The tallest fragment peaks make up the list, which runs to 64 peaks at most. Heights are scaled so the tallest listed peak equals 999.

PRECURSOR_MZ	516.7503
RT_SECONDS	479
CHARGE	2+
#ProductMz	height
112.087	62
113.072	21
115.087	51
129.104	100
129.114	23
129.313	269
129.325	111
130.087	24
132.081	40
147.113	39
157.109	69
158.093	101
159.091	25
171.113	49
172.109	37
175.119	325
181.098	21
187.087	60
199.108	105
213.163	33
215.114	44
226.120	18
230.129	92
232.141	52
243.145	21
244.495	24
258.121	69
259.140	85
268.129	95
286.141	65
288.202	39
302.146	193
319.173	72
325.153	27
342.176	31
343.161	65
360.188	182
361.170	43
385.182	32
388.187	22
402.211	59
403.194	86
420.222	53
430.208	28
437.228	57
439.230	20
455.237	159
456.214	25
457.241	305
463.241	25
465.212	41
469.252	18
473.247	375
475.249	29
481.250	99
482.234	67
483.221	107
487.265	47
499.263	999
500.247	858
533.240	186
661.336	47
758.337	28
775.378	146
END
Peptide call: AWNKPC(cam)EK (good)
Modifications: carbamidomethylation on C6
Chemical formula: C45H69N13O13S
Precursor mass error: +0.2 ppm
Explained intensity: 11%
From protein: Fibrillin-1 (fbn1, A0AC58HW06)
Position in protein: 1769-1776
Precursor neutral mass: 1031.486 Da
Residues the ladder does not order: A1-W2, P5-E7
What each peak is: y1 = 147.113; y4 = 533.240; y5 = 661.336; y6 = 775.378; b2 = 258.121; y1-H2O = 129.104; y1-NH3 = 130.087; a2 = 230.129; imm(W) = 159.091

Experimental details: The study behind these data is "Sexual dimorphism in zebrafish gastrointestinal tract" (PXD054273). The sample is from Danio rerio. GI tract homogenized in 1% SDS with sonication; proteins run ~2 cm into 12% SDS-PAGE, in-gel reduction, alkylation and trypsin digestion; peptides extracted with formic acid/acetonitrile; label-free LC-MS/MS on Q Exactive HF. Recorded for this sample: material: gastrointestinal tract. Proteolysis: trypsin. The spectra come from Q Exactive HF, and fragmentation was by HCD.